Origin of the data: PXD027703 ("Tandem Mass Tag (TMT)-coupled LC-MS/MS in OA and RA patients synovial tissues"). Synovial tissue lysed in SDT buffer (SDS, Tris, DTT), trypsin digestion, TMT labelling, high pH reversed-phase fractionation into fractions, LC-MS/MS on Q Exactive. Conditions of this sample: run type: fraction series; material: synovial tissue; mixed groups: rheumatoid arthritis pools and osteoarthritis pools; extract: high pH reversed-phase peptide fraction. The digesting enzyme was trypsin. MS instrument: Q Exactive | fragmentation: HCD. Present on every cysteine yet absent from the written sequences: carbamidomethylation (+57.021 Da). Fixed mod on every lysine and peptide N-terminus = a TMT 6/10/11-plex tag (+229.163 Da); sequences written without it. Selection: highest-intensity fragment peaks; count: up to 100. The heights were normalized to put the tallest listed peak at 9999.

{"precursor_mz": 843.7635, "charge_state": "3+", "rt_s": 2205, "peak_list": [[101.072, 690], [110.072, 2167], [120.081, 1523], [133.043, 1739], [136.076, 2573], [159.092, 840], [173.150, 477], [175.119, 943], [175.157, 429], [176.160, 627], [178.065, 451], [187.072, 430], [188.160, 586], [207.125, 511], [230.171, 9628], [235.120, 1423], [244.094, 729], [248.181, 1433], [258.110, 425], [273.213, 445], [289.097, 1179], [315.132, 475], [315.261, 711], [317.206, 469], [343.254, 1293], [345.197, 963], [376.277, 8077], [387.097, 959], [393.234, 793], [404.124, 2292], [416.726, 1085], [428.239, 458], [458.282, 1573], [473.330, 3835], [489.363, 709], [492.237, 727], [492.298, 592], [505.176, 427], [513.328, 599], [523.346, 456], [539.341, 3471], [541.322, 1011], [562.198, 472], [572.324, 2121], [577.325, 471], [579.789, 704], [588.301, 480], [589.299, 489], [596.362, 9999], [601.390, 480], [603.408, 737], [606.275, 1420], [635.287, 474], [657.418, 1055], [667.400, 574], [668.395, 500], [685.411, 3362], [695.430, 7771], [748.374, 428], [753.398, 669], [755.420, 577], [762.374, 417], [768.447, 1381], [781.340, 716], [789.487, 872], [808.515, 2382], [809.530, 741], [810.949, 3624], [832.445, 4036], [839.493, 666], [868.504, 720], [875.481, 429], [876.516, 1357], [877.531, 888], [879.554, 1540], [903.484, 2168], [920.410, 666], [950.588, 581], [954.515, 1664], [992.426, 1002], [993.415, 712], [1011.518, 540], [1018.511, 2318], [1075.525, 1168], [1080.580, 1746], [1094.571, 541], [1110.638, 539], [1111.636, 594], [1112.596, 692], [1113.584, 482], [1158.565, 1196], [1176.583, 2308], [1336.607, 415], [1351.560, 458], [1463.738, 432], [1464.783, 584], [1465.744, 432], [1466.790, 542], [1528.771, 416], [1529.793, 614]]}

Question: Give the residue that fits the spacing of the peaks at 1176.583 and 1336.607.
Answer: Observed difference: 160.024. Matching residue: cysteine (C) with carbamidomethylation. Residue mass: 160.031.

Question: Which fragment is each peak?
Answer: 376.277 y1+ +K, 539.341 y2+ +Y, 596.362 y3+ +G, 695.430 y4+ +V, 808.515 y5+ +I, 879.554 y6+ +A, 950.588 y7+ +A, 343.254 b1+ +I, 458.282 b2+ +D, 572.324 b3+ +N, 685.411 b4+ +L, 832.445 b5+ +M[Oxidation], 903.484 b6+ +A, 1018.511 b7+ +D, 1075.525 b8+ +G, 1176.583 b9+ +T, 1336.607 b10+ +C, 667.400 b4-H2O+, 768.447 b5-CH4SO+, 954.515 b7-CH4SO+, 1158.565 b9-H2O+, 315.261 a1+, 657.418 a4+, 187.072 internal AD, 244.094 internal QD, 258.110 internal DAA, 289.097 internal CQ, 315.132 internal QDA, 404.124 internal CQD, 505.176 internal TCQD, 101.072 imm Q, 133.043 imm C(cam), 136.076 imm Y, 230.171 intact tag

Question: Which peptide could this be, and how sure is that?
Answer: IDNLM[Oxidation]ADGTCQDAAIVGYK
Estimated probability: 0.99

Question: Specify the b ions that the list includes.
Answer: b1, b2, b3, b4, b5, b6, b7, b8, b9 and b10.